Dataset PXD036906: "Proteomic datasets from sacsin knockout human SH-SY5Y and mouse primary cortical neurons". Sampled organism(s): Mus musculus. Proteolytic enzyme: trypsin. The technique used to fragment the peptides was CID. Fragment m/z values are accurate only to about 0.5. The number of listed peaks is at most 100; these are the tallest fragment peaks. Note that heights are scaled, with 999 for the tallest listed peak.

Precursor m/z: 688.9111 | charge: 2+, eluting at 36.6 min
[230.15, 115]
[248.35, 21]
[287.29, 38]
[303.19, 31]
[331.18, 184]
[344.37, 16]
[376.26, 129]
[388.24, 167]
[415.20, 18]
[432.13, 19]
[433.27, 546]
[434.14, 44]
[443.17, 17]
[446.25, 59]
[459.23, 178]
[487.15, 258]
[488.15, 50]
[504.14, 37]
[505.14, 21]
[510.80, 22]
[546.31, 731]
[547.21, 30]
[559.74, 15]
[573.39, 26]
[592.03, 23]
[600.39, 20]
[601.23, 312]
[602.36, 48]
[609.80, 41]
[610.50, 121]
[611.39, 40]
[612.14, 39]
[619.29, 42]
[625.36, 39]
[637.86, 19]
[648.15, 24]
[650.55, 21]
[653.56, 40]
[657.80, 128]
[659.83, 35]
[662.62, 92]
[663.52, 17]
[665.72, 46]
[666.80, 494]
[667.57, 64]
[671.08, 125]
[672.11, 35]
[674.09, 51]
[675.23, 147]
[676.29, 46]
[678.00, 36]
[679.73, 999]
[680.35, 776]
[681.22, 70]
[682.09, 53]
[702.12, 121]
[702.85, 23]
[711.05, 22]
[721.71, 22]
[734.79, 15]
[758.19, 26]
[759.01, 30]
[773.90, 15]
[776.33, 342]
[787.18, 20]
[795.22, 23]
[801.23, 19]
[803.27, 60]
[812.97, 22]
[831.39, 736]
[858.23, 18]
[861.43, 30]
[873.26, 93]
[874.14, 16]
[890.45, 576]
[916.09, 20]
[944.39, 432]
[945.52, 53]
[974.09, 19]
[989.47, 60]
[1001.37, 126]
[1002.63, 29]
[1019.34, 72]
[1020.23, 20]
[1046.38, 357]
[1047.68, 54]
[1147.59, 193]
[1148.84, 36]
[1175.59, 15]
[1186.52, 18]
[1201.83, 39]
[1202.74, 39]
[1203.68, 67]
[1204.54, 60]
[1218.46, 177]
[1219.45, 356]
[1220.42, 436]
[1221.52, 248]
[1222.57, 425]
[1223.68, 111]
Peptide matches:
1. (tmt)-TGVNTEIGK(tmt) [secure, 99%]
Modified residues: a TMT 6/10/11-plex tag on the N-terminus and a TMT 6/10/11-plex tag on K9
Share of listed intensity explained: 54%
Backbone bonds with an ion: 8 of 8
Protein: Sarcoplasmic/endoplasmic reticulum calcium ATPase 2 (Atp2a2, O55143)
Measured neutral mass: 1375.808 Da
Stretches of unproven order: none
Peak annotations: 679.73 (precursor-H2O++), 831.39 (b6+), 546.31 (y3+), 890.45 (y6+), 433.27 (y2+), 944.39 (b7+), 1046.38 (y8+), 776.33 (y5+), 601.23 (b4+), 487.15 (b3+), 331.18 (b1+), 459.23 (a3+), 388.24 (b2+), 675.23 (y4+), 376.26 (y1+), 1001.37 (b8+), 702.12 (b5+), 873.26 (y6-NH3+), 989.47 (y7+), 945.52 (b7+ isotope), 488.15 (b3+ isotope), 602.36 (b4+ isotope), 676.29 (y4+ isotope), 434.14 (y2+ isotope), 303.19 (a1+), 547.21 (y3+ isotope), 874.14 (y6-NH3+ isotope)